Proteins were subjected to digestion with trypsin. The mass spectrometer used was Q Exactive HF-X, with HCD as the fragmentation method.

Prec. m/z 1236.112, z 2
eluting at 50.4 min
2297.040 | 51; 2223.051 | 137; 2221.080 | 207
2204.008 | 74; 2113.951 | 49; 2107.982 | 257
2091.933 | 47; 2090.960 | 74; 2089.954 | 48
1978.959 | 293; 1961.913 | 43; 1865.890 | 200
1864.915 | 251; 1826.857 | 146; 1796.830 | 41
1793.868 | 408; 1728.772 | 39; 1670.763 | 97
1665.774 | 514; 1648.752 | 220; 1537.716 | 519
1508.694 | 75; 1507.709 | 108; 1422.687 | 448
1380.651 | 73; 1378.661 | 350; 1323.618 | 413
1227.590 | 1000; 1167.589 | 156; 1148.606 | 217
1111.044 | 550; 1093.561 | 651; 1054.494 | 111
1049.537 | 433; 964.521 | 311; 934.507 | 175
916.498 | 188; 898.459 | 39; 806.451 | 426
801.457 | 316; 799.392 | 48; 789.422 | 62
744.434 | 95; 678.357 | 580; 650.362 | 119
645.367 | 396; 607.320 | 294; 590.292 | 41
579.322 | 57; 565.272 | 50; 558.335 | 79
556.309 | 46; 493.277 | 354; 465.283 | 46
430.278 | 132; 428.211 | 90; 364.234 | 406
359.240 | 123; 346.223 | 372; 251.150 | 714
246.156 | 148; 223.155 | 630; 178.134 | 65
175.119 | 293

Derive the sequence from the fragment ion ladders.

Precursor at m/z 1236.112 and 2+, hence neutral mass 2470.209 Da.

y ions: C-terminus first, starting mass water plus a proton (19.018):
y1 175.119: +156.101 = R
y2 246.156: +71.037 = A
y3 359.240: +113.084 = L/I
y4 430.278: +71.038 = A
y5 558.335: +128.057 = Q
y6 645.367: +87.032 = S
y7 744.434: +99.067 = V
y8 801.457: +57.023 = G
y9 964.521: +163.064 = Y
y10 1093.561: +129.040 = E
y12 1323.618: +230.057 = a mass that would fit D + D
y13 1422.687: +99.069 = V
y14 1537.716: +115.029 = D
y15 1665.774: +128.058 = Q
y16 1793.868: +128.094 = K
y17 1864.915: +71.047 = A
y18 1978.959: +114.044 = N
y19 2107.982: +129.023 = E
y20 2221.080: +113.098 = L/I
What is left from the last y ion to MH+: 250.14 = possibly H + L/I

b series (read from the N-terminus; start 1.007, a proton):
b2 251.150: +250.143 = possibly H + L/I
b3 364.234: +113.084 = L/I
b4 493.277: +129.043 = E
b5 607.320: +114.043 = N
b6 678.357: +71.037 = A
b7 806.451: +128.094 = K
b8 934.507: +128.056 = Q
b9 1049.537: +115.030 = D
b10 1148.606: +99.069 = V
b12 1378.661: +230.055 = a mass that would fit D + D
b13 1507.709: +129.048 = E
b14 1670.763: +163.054 = Y
b? 1826.857: +156.094 = possibly R, or G + V

What the steps support is <gap 250.143>LENAKQDV<gap 230.055>EYGVSQALAR; they leave the rest open. Mass does not tell L from I, so L stands for either.

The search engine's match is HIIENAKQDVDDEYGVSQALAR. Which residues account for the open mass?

250.143 Da is HI, whose residues add up to 250.143.
230.055 Da is DD, whose residues add up to 230.054.
Peptide mass: 2470.209 Da (calculated).

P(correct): 99%
Explained peaks:
mz,ion
175.119,y1
246.156,y2
359.240,y3
430.278,y4
558.335,y5
645.367,y6
744.434,y7
801.457,y8
964.521,y9
1093.561,y10
1323.618,y12
1422.687,y13
1537.716,y14
1665.774,y15
1793.868,y16
1864.915,y17
1978.959,y18
2107.982,y19
1054.494,y19²⁺
2221.080,y20
1111.044,y20²⁺
1167.589,y21²⁺
251.150,b2
364.234,b3
493.277,b4
607.320,b5
678.357,b6
806.451,b7
934.507,b8
1049.537,b9
1148.606,b10
1378.661,b12
1507.709,b13
1670.763,b14
1826.857,b16
1648.752,y15-NH3
1961.913,y18-NH3
2090.960,y19-NH3
346.223,b3-H2O
590.292,b5-NH3
789.422,b7-NH3
916.498,b8-H2O
223.155,a2
465.283,a4
579.322,a5
650.362,a6
1227.590,parent-NH3²⁺
428.211,int IENA